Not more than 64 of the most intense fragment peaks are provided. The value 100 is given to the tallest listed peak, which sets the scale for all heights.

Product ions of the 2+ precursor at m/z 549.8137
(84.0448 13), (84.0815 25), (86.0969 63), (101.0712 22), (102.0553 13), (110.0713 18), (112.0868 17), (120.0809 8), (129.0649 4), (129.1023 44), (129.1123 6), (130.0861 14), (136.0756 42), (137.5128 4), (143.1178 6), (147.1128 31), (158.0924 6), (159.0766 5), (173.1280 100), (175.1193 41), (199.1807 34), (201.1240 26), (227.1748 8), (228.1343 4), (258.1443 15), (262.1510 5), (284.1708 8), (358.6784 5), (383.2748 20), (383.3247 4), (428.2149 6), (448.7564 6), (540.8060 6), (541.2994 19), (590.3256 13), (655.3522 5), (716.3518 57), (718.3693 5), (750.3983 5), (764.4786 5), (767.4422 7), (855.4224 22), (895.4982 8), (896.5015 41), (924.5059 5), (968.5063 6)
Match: IIRPNLGC[+57.0215]R (confidence 95%)
Modifications: carbamidomethylation on C8
Precursor error: +0.1 ppm
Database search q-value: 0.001
From protein: HEAT repeat-containing protein 2 (100124160, A0A7M7LV92)
Protein positions: 317-325
Species: Nasonia vitripennis
Peak labels: 175.1193 is y1 +R, 716.3518 is y6, 358.6784 is y6 2+, 227.1748 is b2 +II, 383.2748 is b3 +R, 764.4786 is b7, 924.5059 is b8 +C[+57.0215], 158.0924 is y1-NH3, 855.4224 is y7-NH3, 428.2149 is y7-NH3 2+, 968.5063 is y8-NH3, 199.1807 is a2, 540.8060 is parent-H2O 2+, 541.2994 is parent-NH3 2+, 86.0969 is imm L/I, 112.0868 is imm R-NH3, 129.1123 is imm R

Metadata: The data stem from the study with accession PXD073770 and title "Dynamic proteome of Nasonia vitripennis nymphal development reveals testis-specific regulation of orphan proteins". Sample from Nasonia vitripennis. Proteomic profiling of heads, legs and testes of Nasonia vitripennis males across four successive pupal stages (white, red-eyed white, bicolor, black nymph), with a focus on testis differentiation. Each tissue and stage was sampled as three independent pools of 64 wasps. Peptides were produced with trypsin as the protease. The instrument in this experiment was Q Exactive HF.